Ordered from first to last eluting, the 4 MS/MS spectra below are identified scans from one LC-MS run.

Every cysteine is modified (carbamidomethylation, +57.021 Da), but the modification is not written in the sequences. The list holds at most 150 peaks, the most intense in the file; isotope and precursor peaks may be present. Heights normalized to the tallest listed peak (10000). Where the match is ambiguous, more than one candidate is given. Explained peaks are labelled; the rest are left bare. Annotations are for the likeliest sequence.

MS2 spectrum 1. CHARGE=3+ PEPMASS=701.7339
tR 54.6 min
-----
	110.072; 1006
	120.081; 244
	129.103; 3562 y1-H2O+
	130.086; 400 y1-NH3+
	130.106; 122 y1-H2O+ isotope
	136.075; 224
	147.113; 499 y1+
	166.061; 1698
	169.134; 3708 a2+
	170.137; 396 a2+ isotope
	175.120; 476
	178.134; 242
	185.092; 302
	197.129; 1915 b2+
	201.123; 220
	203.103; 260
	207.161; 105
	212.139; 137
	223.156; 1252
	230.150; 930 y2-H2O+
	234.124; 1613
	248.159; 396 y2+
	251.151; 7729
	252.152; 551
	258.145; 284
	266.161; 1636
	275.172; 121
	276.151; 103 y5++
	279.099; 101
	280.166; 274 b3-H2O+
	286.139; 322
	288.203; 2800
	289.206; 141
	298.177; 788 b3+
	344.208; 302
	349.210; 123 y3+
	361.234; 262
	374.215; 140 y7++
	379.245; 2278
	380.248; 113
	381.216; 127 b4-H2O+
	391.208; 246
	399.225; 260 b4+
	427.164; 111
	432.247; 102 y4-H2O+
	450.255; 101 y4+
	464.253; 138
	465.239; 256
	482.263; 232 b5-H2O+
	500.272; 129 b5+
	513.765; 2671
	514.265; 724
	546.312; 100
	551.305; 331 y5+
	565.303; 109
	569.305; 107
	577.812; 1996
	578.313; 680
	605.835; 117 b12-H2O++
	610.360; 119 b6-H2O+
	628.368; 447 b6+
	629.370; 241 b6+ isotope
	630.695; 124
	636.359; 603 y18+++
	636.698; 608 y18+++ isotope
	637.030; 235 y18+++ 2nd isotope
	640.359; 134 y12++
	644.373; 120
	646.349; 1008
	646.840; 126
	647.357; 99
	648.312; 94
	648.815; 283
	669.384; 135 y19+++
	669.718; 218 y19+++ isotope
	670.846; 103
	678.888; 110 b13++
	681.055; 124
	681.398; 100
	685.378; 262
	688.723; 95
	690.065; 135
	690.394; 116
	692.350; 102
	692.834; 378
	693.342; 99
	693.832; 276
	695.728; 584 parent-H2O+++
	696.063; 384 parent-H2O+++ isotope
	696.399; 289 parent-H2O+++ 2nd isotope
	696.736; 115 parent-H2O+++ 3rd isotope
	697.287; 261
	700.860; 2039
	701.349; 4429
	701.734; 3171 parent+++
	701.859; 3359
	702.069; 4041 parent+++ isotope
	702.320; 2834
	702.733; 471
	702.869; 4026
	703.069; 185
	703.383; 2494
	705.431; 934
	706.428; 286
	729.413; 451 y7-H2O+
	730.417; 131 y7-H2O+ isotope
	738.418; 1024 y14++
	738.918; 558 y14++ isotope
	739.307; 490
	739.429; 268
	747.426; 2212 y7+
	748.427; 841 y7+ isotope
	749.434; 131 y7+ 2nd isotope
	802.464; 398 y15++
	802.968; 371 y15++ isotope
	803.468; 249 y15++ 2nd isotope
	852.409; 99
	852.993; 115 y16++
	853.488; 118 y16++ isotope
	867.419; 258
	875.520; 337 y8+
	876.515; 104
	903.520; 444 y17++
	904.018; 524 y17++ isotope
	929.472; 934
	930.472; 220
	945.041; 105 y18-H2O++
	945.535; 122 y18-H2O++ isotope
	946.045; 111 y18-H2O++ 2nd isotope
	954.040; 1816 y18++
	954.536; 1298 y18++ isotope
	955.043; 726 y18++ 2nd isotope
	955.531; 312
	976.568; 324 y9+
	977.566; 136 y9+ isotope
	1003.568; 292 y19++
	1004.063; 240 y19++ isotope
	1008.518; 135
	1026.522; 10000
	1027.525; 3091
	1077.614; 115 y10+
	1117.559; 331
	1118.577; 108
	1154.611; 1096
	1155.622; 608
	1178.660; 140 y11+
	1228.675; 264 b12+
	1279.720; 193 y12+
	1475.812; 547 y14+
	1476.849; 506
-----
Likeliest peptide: PVTTTKPVTTTTKPVTTTTK [confident, 99%]
Precursor mass error: -1.7 ppm | Cleavages seen: 17 of 19 | From protein: Collagen alpha-3(VI) chain (COL6A3, P12111) | Precursor neutral mass: 2102.180 Da | Order not fixed by the main ion series: P7-V8, P14-V15

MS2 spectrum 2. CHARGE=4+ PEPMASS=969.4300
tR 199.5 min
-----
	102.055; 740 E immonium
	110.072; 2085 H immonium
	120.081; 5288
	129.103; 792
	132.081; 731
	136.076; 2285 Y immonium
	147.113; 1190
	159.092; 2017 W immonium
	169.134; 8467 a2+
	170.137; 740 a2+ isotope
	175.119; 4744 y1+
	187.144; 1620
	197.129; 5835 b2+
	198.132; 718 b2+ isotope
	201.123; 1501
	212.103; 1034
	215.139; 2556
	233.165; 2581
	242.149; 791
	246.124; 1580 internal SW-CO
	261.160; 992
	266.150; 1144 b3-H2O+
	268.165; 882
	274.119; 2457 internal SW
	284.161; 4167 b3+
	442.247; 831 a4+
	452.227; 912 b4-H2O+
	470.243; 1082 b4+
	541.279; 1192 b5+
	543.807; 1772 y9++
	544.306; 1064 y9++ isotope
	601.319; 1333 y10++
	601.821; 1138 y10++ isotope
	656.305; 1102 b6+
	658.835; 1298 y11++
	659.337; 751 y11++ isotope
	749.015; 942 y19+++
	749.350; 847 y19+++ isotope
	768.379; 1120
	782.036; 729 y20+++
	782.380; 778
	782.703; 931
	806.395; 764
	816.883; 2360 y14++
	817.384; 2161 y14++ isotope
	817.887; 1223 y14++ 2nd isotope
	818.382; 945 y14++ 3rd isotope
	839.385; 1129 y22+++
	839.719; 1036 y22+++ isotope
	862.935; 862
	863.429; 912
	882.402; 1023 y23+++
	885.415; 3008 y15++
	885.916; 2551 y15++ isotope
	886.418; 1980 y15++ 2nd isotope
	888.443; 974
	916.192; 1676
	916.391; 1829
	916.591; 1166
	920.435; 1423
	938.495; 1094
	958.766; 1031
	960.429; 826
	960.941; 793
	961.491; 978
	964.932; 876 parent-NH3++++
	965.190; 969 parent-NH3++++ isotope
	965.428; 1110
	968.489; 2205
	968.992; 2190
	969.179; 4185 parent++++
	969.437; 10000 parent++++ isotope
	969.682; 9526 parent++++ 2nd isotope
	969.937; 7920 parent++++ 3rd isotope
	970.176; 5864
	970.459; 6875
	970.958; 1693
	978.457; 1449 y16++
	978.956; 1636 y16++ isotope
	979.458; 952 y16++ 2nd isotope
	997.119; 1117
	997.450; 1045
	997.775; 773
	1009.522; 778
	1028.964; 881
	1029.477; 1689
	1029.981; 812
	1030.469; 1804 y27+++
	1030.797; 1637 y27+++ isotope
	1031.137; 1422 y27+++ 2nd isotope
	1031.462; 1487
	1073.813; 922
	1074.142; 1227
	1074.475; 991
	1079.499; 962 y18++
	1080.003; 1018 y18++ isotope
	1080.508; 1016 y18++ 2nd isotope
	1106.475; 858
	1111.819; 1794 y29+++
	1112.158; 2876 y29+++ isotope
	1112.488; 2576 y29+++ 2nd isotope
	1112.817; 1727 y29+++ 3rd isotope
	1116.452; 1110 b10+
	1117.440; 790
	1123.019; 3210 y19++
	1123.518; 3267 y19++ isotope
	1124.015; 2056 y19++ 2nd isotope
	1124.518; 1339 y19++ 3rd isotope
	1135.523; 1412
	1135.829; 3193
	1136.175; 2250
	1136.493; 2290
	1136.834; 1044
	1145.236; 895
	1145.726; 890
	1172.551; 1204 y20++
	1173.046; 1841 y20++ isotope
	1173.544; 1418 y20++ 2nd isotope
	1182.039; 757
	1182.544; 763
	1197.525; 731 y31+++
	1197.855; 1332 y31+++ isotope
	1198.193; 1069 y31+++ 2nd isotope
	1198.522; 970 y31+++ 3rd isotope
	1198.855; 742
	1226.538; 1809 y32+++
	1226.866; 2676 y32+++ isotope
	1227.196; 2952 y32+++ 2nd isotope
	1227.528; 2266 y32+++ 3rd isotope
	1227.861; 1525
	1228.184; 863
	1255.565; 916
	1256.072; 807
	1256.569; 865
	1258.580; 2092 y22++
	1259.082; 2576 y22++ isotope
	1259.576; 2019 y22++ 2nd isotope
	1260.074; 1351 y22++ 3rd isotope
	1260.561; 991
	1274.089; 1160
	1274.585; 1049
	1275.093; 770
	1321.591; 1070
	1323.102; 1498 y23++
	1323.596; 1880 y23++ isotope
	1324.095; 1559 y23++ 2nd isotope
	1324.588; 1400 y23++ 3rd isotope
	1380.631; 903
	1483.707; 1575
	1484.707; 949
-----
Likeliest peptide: PVSWADETDDLEGDVSTTWHSNDDDVYRAPPIDR picked at isotope +1 [probable, 90%]
Cleavages seen: 19 of 33 | From protein: Eukaryotic translation initiation factor 4B (EIF4B, P23588) | Precursor neutral mass: 3873.691 Da (M+1 peak) | Order not fixed by the main ion series: P1-V2, T8-D10, G13-D14, S21-D23, V26-D33

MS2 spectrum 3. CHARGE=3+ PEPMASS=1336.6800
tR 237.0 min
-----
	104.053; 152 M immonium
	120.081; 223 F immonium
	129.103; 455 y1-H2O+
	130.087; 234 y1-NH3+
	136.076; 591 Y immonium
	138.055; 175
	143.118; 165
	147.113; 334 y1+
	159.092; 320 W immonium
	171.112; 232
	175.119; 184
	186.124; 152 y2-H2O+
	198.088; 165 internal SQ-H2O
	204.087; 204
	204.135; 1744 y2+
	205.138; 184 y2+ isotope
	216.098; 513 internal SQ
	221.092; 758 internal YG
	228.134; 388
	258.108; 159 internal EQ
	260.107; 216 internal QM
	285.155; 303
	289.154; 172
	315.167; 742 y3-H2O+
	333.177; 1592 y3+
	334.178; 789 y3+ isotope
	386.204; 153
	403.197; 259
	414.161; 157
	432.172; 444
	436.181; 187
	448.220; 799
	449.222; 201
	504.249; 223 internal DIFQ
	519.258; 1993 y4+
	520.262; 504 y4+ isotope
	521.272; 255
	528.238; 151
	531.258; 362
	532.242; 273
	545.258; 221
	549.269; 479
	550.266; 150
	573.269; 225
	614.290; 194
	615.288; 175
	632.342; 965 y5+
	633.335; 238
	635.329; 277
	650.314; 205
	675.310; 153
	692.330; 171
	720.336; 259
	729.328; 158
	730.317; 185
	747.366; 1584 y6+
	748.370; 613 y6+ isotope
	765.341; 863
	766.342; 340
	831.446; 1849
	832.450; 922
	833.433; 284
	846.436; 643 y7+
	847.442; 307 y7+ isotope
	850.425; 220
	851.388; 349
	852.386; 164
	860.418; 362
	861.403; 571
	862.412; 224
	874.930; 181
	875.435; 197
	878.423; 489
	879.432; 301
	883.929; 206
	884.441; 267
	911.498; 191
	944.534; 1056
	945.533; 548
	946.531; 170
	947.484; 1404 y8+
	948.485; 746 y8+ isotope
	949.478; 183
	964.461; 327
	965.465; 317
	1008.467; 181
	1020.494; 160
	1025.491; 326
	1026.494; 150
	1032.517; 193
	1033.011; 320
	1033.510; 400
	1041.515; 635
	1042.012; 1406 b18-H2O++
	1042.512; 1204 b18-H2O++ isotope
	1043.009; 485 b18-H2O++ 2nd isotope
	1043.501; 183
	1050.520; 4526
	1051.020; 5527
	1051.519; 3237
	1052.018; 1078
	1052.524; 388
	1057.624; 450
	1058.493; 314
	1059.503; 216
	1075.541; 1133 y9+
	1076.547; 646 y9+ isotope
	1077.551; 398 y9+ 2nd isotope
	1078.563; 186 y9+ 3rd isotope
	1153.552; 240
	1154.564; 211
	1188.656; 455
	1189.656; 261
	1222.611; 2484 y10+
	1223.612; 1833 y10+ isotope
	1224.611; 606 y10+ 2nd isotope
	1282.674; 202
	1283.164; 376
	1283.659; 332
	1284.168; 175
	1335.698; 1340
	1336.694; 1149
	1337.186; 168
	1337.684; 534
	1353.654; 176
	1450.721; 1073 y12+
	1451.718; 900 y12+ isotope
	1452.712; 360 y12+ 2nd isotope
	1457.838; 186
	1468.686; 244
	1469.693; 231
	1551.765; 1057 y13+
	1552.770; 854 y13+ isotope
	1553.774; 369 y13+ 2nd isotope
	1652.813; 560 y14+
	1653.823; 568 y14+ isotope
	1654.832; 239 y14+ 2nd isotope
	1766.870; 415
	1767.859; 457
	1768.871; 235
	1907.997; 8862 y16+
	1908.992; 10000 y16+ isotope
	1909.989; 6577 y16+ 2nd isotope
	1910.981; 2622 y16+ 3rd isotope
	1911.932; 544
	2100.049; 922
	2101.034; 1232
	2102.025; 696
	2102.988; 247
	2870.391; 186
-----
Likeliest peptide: FKQMEQISQFLKAAETYGVRTTDIFQTVDLWEGK [probable, 90%]
Precursor mass error: +1.1 ppm | Cleavages seen: 14 of 33 | From protein: Transgelin-3 (TAGLN3, Q9UI15) | Precursor neutral mass: 4007.018 Da | Order not fixed by the main ion series: F1-G18, V19-R20, D23-I24

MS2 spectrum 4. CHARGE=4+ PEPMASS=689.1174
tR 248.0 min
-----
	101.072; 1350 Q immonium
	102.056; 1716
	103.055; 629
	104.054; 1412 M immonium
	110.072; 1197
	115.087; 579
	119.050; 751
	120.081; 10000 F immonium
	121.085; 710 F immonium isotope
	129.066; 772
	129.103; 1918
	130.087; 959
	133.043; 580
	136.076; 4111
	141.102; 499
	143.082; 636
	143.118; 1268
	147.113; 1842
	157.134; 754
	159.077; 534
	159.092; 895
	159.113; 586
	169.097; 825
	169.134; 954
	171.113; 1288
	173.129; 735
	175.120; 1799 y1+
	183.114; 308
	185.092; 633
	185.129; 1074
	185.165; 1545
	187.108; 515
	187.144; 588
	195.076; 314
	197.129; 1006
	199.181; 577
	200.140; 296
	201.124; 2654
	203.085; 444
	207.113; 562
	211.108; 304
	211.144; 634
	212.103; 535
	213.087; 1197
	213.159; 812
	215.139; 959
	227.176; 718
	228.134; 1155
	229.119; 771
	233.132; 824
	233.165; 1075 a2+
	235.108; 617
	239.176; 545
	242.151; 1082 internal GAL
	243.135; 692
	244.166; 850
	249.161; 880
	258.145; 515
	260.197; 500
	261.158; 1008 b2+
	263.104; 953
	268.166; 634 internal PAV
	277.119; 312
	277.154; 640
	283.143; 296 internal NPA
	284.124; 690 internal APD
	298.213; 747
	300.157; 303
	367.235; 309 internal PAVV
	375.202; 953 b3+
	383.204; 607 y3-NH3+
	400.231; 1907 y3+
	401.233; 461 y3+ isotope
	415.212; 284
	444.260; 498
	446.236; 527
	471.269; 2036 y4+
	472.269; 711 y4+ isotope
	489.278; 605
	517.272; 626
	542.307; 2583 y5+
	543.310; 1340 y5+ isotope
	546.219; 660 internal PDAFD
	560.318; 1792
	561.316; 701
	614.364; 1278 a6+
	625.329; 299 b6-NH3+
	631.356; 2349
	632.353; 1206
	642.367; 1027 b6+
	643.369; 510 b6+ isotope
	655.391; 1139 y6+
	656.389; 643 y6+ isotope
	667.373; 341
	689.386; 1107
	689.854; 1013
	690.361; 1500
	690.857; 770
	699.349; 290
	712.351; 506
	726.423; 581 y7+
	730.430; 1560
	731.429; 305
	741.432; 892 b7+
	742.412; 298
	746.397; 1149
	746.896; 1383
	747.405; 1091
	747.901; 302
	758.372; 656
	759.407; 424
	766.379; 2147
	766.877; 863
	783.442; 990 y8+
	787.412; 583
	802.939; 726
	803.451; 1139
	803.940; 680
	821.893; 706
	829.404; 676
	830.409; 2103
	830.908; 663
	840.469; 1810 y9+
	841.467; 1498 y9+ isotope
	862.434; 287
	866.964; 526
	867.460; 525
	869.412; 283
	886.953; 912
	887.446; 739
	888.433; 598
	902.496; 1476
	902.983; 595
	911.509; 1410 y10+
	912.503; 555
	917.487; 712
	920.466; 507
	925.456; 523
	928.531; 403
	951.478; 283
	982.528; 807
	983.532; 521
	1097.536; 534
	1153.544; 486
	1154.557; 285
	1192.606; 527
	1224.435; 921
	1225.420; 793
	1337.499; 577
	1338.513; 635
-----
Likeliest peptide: FLNPAVVAPDAFDIVAMAAGGALAAPQR [confident, 99%]
Precursor mass error: +1.2 ppm | Cleavages seen: 13 of 27 | From protein: Ras GTPase-activating-like protein IQGAP3 (IQGAP3, Q86VI3) | Precursor neutral mass: 2752.440 Da | Order not fixed by the main ion series: F1-L2, P4-V6, A8-A18, P26-Q27

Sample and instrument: Origin (species): Homo sapiens. Recorded for this sample: material: cells; extract: HLA class I bound peptides (immunoprecipitation); fraction: SCX fraction 2. Fragmentation used: HCD.